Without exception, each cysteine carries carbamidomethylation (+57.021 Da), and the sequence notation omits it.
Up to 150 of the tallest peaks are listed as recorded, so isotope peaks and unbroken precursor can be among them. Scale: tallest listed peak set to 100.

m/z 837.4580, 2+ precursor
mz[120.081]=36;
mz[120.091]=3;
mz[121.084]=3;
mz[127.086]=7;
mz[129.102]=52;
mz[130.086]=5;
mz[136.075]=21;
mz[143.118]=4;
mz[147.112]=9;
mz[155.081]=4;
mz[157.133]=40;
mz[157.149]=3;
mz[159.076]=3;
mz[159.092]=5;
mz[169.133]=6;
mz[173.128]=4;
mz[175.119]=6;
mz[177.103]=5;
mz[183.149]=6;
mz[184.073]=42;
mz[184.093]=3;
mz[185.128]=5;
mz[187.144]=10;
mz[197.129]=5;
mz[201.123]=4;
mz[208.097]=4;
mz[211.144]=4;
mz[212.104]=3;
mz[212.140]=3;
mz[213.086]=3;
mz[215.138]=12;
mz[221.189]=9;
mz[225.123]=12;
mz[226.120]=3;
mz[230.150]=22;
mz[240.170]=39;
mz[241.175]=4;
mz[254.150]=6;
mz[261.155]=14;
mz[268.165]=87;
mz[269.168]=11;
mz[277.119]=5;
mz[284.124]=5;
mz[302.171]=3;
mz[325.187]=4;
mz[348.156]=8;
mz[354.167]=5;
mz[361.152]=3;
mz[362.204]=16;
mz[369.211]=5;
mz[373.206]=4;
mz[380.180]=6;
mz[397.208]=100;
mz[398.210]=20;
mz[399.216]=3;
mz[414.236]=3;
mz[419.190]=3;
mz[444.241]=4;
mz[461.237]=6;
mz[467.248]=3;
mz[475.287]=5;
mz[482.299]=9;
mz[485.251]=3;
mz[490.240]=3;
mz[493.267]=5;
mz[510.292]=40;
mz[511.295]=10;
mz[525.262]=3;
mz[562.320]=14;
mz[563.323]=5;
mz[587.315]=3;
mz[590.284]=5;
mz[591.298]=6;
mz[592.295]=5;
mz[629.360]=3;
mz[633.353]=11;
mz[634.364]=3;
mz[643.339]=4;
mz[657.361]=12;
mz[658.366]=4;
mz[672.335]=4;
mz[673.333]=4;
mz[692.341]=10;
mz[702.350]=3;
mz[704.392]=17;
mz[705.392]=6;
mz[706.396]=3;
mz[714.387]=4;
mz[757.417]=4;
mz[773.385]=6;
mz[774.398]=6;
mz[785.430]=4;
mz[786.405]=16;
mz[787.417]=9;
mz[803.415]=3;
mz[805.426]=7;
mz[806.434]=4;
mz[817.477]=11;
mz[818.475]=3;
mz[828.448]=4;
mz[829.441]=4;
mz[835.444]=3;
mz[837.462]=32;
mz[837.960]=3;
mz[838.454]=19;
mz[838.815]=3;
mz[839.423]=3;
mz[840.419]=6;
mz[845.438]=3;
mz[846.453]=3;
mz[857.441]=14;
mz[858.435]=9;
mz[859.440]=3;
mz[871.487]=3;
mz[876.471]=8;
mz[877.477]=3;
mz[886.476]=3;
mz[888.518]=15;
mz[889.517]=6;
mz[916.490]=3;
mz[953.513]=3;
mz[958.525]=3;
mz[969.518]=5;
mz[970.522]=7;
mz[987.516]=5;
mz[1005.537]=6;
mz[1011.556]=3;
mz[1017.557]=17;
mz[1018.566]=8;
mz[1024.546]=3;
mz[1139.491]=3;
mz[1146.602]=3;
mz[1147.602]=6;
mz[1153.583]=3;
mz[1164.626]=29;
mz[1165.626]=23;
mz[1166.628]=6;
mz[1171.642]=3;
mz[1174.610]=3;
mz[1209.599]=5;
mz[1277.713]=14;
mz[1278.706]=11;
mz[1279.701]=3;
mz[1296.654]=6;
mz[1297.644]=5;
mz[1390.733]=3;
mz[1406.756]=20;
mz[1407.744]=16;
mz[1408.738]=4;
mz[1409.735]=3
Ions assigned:
- y2, 261.16
- y3, 362.20
- y4, 475.29
- y5, 562.32
- y6, 633.35
- y7, 704.39
- y8, 817.48
- y9, 888.52
- y10, 1017.56
- y11, 1164.63
- y12, 1277.71
- y13, 1406.76
- b2, 268.17
- b3, 397.21
- b4, 510.29
- b5, 657.36
- b6, 786.41
- b7, 857.44
- b8, 970.52
- y9-NH3, 871.49
- y11-NH3, 1147.60
- b3-NH3, 380.18
- b4-NH3, 493.27
- b7-H2O, 839.42
- b7-NH3, 840.42
- a2, 240.17
- a3, 369.21
- a4, 482.30
- a7, 829.44
- precursor-H2O++, 828.45
- precursor++, 837.46
- int. AI-CO, 157.13
- int. AS, 159.08
- int. SI-CO, 173.13
- int. AI, 185.13
- int. IT-CO, 187.14
- int. IT-H2O, 197.13
- int. SI, 201.12
- int. TK-H2O, 212.14
- int. IT, 215.14
- int. TK, 230.15
- int. FE, 277.12
- int. SIT, 302.17
- int. FEA, 348.16
- int. ASIT, 373.21
- int. IFEA, 461.24
- Imm-F, 120.08
- Imm-F M+1, 121.08
- a2 M+1, 241.18
- b2 M+1, 269.17
- b3 M+1, 398.21
- b3 M+2, 399.22
- b4 M+1, 511.30
- y5 M+1, 563.32
- b5 M+1, 658.37
- y7 M+1, 705.39
- y7 M+2, 706.40
- y8 M+1, 818.48
- precursor++ M+1, 837.96
- y9 M+1, 889.52
- y10 M+1, 1018.57
- y11 M+1, 1165.63
- y11 M+2, 1166.63
- y12 M+1, 1278.71
- y12 M+2, 1279.70
Candidate peptides:
- [Delta:H(2)C(2)]-LQEIFEAIAASITKN (good, 85%)
- something unlisted (speculative, 15%)
Matched intensity: 64%
Bond coverage: 12 of 14
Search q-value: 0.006
Organism: Dicentrarchus labrax

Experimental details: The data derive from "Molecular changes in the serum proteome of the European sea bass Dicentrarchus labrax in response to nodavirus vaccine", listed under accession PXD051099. The sample was taken from Dicentrarchus labrax. Digested with trypsin. Instrument for these spectra: Orbitrap Exploris 480.